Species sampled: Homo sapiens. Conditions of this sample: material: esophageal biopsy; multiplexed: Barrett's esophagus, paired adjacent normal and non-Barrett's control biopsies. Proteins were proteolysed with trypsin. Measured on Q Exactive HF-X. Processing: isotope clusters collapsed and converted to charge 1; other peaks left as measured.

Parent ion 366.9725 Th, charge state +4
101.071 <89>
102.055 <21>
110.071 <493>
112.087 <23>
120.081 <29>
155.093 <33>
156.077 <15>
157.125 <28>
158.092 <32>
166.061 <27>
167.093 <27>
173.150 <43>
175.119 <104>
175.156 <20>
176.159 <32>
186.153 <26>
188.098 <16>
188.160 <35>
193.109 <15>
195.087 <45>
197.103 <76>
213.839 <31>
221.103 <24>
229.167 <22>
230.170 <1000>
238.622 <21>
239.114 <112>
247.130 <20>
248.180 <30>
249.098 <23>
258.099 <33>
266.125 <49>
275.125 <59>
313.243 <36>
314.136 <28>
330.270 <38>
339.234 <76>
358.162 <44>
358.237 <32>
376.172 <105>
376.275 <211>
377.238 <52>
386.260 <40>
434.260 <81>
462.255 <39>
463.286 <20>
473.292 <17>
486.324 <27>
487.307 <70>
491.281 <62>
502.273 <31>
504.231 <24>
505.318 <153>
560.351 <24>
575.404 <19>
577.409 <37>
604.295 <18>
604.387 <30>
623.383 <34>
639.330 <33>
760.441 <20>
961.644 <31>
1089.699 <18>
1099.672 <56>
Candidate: THHQK[TMT6plex]VEK[TMT6plex], probability 0.99
Modifications: a TMT 6/10/11-plex tag on K5 and a TMT 6/10/11-plex tag on K8
Formula: C59[13C]8H111N17[15N]2O17
Precursor mass error: -0.4 ppm
Bonds covered: 6 of 7
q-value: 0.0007
Protein: Ribosome-binding protein 1 (RRBP1, Q9P2E9)
Protein's organism: Homo sapiens
Order taken from the database: T1-H2
Peak assignments: Imm-Q (101.07); Imm-E (102.06); Imm-H (110.07); b2-H2O (221.10); intact tag (230.17); b2 (239.11); b3-H2O (358.16); b3 (376.17); y1 (376.28); y2-H2O (487.31); b4 (504.23); y2 (505.32); y3 (604.39); int(HQK[TMT6plex]) (623.38); int(HHQK[TMT6plex]) (760.44); y4 (961.64); y5 (1089.70)